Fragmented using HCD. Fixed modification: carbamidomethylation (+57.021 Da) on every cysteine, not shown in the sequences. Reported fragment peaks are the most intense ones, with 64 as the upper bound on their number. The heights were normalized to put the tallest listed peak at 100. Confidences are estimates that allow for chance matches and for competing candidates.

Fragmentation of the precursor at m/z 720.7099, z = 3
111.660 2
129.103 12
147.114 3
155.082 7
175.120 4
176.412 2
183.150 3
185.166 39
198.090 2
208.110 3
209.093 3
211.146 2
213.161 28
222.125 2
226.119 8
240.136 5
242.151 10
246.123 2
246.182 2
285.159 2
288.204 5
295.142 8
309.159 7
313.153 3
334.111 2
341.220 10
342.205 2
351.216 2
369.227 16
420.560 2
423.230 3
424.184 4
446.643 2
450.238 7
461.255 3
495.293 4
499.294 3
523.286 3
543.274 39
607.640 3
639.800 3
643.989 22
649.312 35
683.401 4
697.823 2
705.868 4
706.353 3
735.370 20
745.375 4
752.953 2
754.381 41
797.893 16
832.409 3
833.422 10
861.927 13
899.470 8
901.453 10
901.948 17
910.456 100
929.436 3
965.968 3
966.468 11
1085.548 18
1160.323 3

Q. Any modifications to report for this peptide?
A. Modifications to report: none.

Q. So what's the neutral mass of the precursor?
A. 2159.108 Da [(m/z − 1.00728) × 3].

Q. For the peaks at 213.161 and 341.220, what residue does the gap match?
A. The separation is 128.059, consistent with glutamine (Q) at residue mass 128.059.

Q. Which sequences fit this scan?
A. VLQPGASPLPDGESEASRPPR
Posterior probability: 0.99
Competing matches: none found

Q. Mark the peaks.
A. 175.120 y1; 369.227 y3; 683.401 y6; 342.205 y6++; 899.470 y8; 450.238 y8++; 1085.548 y10; 543.274 y10++; 649.312 y12++; 705.868 y13++; 754.381 y14++; 797.893 y15++; 833.422 y16++; 861.927 y17++; 910.456 y18++; 213.161 b2; 341.220 b3; 495.293 b5; 351.216 y3-H2O; 745.375 y14-H2O++; 901.453 y18-H2O++; 901.948 y18-NH3++; 965.968 y19-NH3++; 185.166 a2; 155.082 int(PG); 183.150 int(PL-CO); 211.146 int(PL); 226.119 int(QP); 242.151 int(LQ); 313.153 int(PGAS)

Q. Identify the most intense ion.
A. The ion observed at m/z 910.456 is y18++. It represents the last 18 residues (PGASPLPDGESEASRPPR), charge 2+.

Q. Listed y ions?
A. y1, y3, y6, y8, y10, y12, y13, y14, y15, y16, y17 and y18.

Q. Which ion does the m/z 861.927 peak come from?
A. The ion observed at m/z 861.927 is y17++. It represents the last 17 residues (GASPLPDGESEASRPPR), charge 2+.